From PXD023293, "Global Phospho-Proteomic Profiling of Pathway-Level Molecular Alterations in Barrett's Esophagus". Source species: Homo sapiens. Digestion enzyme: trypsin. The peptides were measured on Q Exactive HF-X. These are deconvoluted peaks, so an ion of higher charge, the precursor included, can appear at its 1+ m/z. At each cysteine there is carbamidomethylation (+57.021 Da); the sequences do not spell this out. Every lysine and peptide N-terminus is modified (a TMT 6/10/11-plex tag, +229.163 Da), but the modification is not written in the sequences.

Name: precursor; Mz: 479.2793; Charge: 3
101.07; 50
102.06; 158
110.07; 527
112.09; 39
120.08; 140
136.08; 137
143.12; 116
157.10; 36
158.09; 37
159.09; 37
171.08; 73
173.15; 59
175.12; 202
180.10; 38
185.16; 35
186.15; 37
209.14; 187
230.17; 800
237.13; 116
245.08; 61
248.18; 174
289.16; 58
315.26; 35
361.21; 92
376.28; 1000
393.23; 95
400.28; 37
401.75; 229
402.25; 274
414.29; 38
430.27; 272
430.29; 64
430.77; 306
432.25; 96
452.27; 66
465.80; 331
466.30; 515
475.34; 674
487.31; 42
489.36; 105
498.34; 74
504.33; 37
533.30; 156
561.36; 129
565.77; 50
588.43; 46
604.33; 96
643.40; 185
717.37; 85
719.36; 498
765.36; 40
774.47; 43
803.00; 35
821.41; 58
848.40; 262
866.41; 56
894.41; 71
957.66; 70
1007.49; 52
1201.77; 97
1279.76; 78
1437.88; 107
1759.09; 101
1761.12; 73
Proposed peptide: MATADEIVK
Match probability: 0.99
Precursor mass error: +0.2 ppm
Intensity explained: 40%
Backbone bonds with an ion: 8 of 8
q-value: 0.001
Source protein: Triokinase/FMN cyclase (TKFC, Q3LXA3)
Location: 231-239
Residues the ladder does not order: none
Assigned peaks:
- imm E, 102.06
- intact tag, 230.17
- b1+, 361.21
- y1+, 376.28
- b2+, 432.25
- y6++, 452.27
- y2+, 475.34
- b3+, 533.30
- y3+, 588.43
- b4+, 604.33
- b5+, 719.36
- b6+, 848.40